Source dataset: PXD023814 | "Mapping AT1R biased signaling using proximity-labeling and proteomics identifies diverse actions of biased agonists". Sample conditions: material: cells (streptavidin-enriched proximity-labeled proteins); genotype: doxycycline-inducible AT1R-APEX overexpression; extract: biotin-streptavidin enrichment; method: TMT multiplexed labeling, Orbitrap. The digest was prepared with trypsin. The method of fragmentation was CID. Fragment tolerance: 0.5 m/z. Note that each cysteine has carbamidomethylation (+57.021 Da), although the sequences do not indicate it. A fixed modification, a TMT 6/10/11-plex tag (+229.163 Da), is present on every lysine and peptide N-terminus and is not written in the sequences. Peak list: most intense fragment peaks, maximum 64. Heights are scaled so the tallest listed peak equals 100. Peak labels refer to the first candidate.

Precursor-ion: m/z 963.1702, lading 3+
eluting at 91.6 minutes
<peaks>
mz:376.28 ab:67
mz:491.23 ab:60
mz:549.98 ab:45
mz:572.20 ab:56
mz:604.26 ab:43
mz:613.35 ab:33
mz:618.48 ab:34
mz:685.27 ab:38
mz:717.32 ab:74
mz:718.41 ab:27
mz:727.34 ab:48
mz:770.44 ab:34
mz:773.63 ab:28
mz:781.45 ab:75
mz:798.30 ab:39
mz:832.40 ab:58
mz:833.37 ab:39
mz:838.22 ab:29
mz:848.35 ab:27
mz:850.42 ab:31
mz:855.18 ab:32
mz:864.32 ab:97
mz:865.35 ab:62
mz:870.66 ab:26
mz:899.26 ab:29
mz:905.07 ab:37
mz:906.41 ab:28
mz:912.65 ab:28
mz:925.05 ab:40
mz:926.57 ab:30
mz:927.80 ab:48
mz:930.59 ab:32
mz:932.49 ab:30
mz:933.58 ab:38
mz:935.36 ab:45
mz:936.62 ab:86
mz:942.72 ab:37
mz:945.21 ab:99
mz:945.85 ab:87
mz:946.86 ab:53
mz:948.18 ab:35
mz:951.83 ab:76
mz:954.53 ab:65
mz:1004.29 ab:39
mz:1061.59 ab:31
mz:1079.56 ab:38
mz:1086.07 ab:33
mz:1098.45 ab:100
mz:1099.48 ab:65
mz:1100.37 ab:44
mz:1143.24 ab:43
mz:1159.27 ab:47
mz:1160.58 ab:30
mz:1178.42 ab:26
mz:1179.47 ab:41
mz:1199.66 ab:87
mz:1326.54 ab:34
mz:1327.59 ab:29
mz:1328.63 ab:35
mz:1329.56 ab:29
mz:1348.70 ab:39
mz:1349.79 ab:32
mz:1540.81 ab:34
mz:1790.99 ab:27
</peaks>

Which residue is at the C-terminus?
Arginine (R)

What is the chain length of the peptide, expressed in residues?
23 amino acid residues.

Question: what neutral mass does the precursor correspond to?
2886.489 Da, found by subtracting 1.00728 from the m/z and multiplying the difference by 3.

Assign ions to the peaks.
491.23	y4
604.26	y5 +I
717.32	y6 +L
864.32	y7 +F
1098.45	y9 +PH
1326.54	y11 +NN
770.44	y13^2 +NV
855.18	y15^2 +GL
905.07	y16^2 +V
572.20	b3 +VQD
685.27	b4 +L
832.40	b5 +F
1079.56	b7 +CS
1178.42	b8 +V
1348.70	b10 +GL
781.45	b12^2 +NV
838.22	b13^2 +N
1086.07	b17^2
1328.63	b21^2
1160.58	b8-18
718.41	y6 M+1
833.37	b5 M+1
865.35	y7 M+1
1099.48	y9 M+1
1327.59	y11 M+1
1349.79	b10 M+1

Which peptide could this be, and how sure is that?
VQDLFCSVGLNVNNPHFLIMQGR
Confidence: almost certain

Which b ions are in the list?
b3, b4, b5, b7, b8, b10, b12, b13, b17 and b21.

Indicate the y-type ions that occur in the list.
y4, y5, y6, y7, y9, y11, y13, y15 and y16.

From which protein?
Structural maintenance of chromosomes protein 2 (SMC2, O95347), residues 127 to 149.

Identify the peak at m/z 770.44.
That peak, m/z 770.44, is y13^2: the last 13 residues (NVNNPHFLIMQGR), charge 2+.